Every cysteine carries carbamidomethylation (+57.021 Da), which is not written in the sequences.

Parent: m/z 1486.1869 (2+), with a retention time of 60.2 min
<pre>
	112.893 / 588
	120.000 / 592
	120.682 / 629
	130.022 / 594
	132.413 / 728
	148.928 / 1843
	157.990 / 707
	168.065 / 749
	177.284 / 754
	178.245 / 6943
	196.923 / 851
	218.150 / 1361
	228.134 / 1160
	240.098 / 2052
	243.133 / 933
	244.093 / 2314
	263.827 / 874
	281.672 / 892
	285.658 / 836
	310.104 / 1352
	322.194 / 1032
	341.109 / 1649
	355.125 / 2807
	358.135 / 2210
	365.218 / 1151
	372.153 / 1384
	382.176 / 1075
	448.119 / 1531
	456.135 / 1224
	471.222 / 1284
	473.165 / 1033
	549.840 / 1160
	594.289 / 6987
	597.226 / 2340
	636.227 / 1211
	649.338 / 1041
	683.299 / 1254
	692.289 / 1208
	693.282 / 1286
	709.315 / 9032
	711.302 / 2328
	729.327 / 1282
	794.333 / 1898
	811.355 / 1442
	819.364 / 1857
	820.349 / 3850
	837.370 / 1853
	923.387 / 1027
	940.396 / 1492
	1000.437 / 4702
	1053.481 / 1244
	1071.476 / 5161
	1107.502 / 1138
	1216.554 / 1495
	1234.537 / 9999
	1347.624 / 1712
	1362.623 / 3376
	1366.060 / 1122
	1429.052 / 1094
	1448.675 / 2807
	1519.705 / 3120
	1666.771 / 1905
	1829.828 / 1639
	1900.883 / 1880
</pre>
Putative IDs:
1. EQDQNLTEIAYFATIYAYQN[Deamidated]NDFAK (confident, 98%)
PTMs: deamidation on N20
Formula: C134H191N31O46
Calculated monoisotopic mass: 2970.3559 Da
Error: +1.1 ppm
Explained intensity: 61%
Observed mass: 2970.359 Da
Order taken from the database: E1-A10, N21-D22, A24-K25
Assigned peaks: y2 at 218.150 | int NL at 228.134 | b2-H2O at 240.098 | int EI at 243.133 | int QD at 244.093 | b3-H2O at 355.125 | int DQN at 358.135 | y3 at 365.218 | int QDQ at 372.153 | int AYF at 382.176 | int DQNL at 471.222 | int QN[Deamidated]ND at 473.165 | y5 at 594.289 | b5-H2O at 597.226 | y6-NH3 at 692.289 | y6 at 709.315 | b7-H2O at 811.355 | y7-H2O at 819.364 | y7-NH3 at 820.349 | y7 at 837.370 | b8-H2O at 940.396 | y8 at 1000.437 | b9-H2O at 1053.481 | y10 at 1234.537 | y11 at 1347.624 | y12 at 1448.675 | y13 at 1519.705 | y14 at 1666.771 | y15 at 1829.828 | b16 at 1900.883

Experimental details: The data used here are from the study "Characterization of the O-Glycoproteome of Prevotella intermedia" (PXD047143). Sample source (organism): Prevotella intermedia ATCC 25611 = DSM 20706. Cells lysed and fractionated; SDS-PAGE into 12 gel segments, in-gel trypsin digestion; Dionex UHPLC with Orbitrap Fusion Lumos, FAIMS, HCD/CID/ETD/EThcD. Sample details: strain: ATCC 25611. Digestion protease: trypsin. MS instrument: Orbitrap Fusion Lumos.